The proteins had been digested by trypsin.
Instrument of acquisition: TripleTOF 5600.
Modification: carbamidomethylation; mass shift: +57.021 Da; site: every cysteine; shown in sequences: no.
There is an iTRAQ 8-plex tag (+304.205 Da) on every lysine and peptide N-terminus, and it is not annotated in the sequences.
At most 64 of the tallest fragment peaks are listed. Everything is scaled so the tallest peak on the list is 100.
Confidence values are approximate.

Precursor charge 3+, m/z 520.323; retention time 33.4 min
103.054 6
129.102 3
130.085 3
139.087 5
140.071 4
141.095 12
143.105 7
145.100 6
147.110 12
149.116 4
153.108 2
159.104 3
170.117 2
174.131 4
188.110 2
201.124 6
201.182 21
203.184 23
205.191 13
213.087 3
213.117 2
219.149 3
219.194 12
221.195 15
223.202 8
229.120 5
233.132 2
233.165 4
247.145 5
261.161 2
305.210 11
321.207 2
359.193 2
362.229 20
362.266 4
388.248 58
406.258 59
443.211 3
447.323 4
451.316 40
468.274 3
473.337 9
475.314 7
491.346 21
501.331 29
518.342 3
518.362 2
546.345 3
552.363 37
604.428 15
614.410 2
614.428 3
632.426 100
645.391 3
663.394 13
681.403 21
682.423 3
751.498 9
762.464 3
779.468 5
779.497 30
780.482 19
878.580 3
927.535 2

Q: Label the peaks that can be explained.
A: y1 +K at 451.316, y2 +T at 552.363, y3 +E at 681.403, y4 +V at 780.482, y5 +F at 927.535, b1 +T at 406.258, b3 +II at 632.426, b4 +F at 779.497, b5 +V at 878.580, y3-H2O at 663.394, y4-H2O at 762.464, b2-H2O at 501.331, b3-H2O at 614.410, a2 at 491.346, a3 at 604.428, a4 at 751.498, FV-CO internal at 219.149, IF-CO internal at 233.165, FV internal at 247.145, IF internal at 261.161, whole tag at 305.210

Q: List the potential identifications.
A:
1) TIIFVETK (confidence 0.99)

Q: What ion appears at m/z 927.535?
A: You are looking at y5 at m/z 927.535, which corresponds to the last 5 residues (FVETK), charge 1+.

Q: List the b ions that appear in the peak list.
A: b1, b3, b4 and b5.